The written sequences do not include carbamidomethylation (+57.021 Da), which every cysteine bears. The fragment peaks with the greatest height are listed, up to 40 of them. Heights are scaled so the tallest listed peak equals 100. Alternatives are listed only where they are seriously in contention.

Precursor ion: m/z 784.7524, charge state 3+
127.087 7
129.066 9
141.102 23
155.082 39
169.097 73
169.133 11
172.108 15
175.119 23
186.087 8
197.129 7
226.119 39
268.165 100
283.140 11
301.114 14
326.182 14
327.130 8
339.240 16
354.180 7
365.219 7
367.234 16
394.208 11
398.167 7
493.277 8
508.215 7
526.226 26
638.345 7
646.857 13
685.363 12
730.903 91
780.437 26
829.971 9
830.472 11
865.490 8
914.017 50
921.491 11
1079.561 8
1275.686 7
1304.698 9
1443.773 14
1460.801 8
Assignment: GAGDPGAPAVVPAPVSAPRPASSPAR
Estimated probability: 0.99
Modifications: none
Chemical formula: C102H166N32O32
Calculated mass: 2351.2346 Da
Precursor mass error: +0.3 ppm
Intensity explained: 94%
Bonds covered: 13 of 25
Measured neutral mass: 2351.235 Da
Order taken from the database: G1-A2, G6-A7, P12-A13, P14-R19, P20-S23, P24-A25
Peak assignments: 268.165 -> internal-PAV | 730.903 -> y15^2+ | 169.097 -> internal-AP | 914.017 -> y19^2+ | 155.082 -> internal-PG | 226.119 -> internal-PGA | 780.437 -> y16^2+ | 526.226 -> b7 | 175.119 -> y1 | 141.102 -> internal-AP-CO | 367.234 -> internal-PAVV | 172.108 -> y3^2+ | 301.114 -> b4 | 326.182 -> y3-NH3 | 1443.773 -> y15-NH3 | 646.857 -> y13^2+ | 685.363 -> y7 | 921.491 -> y9-NH3 | 394.208 -> internal-PGAPA | 830.472 -> y17^2+ isotope | 169.133 -> internal-VP-CO | 129.066 -> b2 | 829.971 -> y17^2+ | 186.087 -> b3 | 865.490 -> y18^2+ | 493.277 -> internal-PGAPAV | 1079.561 -> y11-NH3 | 1460.801 -> y15 | 327.130 -> internal-GDPG | 1275.686 -> y13-NH3 | 197.129 -> internal-VP | 365.219 -> internal-VPAP | 508.215 -> b7-H2O | 638.345 -> y13-NH3^2+ | 127.087 -> internal-PG-CO | 398.167 -> b5

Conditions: Recorded for this sample: run type: standard. The spectra were recorded with HCD fragmentation. The sample consists of synthetic peptides.